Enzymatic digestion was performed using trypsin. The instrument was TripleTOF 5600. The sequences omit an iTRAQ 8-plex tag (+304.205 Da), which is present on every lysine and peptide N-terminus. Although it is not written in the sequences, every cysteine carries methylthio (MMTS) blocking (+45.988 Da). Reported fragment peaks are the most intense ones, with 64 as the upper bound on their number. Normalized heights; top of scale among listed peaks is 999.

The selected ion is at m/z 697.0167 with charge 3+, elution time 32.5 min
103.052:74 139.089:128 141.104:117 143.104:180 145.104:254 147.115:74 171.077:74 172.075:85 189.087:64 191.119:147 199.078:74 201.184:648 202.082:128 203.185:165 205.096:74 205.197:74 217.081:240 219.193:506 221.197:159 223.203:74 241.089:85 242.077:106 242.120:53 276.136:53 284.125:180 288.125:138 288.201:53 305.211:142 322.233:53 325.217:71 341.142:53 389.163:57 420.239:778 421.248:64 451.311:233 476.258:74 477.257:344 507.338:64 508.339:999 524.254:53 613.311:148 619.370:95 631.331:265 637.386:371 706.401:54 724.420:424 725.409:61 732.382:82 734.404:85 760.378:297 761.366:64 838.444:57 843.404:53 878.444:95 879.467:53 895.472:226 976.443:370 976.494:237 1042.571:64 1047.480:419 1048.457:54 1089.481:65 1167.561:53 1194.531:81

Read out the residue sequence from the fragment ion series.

The precursor at m/z 697.0167, charge 3+, has a neutral mass of 2088.028 Da.

y ladder, read from the C-terminal end, beginning with water plus a proton (19.018):
y1 451.311: +432.293 = K(+304.21)
y2 508.339: +57.028 = G
y3 637.386: +129.047 = E
y4 724.420: +87.034 = S
y5 838.444: +114.024 = N
y6 895.472: +57.028 = G
The last y ion falls 1193.56 short of MH+, which corresponds to residues not identified by this step

Stepping through the b ions from the N-terminus, beginning from a proton (1.007):
b1 420.239: +419.232 = D with the terminal +304.21
b2 477.257: +57.018 = G
b4 631.331: +154.074 = a gap that may be G + P (this step gives no order)
b5 760.378: +129.047 = E
b7 976.443: +216.065 = a gap that may be D + T, or E + S (this step gives no order)
b8 1047.480: +71.037 = A
b9 1194.531: +147.051 = F

From these steps alone: DG[154.074]E[216.065]AFGNSEGK.

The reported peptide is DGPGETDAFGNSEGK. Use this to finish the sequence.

- PG: calculated 154.074, observed 154.074
- TD: calculated 216.075, observed 216.065
Calculated mass 2088.022 Da; observed 2088.028 Da.

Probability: 0.99
Explained peaks:
| m/z | ion |
|---|---|
| 451.311 | y1 |
| 508.339 | y2 |
| 637.386 | y3 |
| 724.420 | y4 |
| 838.444 | y5 |
| 895.472 | y6 |
| 420.239 | b1 |
| 477.257 | b2 |
| 631.331 | b4 |
| 760.378 | b5 |
| 976.443 | b7 |
| 1047.480 | b8 |
| 1194.531 | b9 |
| 619.370 | y3-H2O |
| 706.401 | y4-H2O |
| 878.444 | y6-NH3 |
| 613.311 | b4-H2O |
| 843.404 | b6-H2O |
| 732.382 | a5 |
| 189.087 | internal TD-CO |
| 202.082 | internal NS |
| 205.096 | internal FG |
| 217.081 | internal TD |
| 341.142 | internal GPGE |
| 305.211 | intact tag |